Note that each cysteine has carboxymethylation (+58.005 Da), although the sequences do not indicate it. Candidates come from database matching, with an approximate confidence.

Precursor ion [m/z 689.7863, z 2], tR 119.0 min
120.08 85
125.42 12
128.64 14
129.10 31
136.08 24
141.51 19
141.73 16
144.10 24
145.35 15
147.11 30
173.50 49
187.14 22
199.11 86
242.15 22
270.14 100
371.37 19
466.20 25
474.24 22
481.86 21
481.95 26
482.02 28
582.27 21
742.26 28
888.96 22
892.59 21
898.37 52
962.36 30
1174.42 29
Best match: (+27.99)-IGAFGYM(+15.99)ECSAK (confidence 90%)
Modifications: formylation on the N-terminus and oxidation on M7
Chemical formula: C59H87N13O21S2
Precursor error: -0.0 ppm
Cleavages seen: 6 of 11
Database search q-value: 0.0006
Source protein: Transforming protein RhoA (RHOA, P61586)
Location: 151-162
Taxon: Homo sapiens
Observed mass: 1377.558 Da
Peak annotations: {"imm(F)": 120.08, "y1-H2O": 129.10, "imm(Y)": 136.08, "y1": 147.11, "b2": 199.11, "a3": 242.15, "b3": 270.14, "y4": 466.20, "b5": 474.24, "y8-CH4SO": 898.37, "y8": 962.36}

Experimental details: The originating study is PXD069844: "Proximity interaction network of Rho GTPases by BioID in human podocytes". The sample derives from Homo sapiens. Experimental condition: material: immortalized podocytes, streptavidin pulldown. The proteins were cleaved with trypsin. Instrument | Orbitrap Fusion.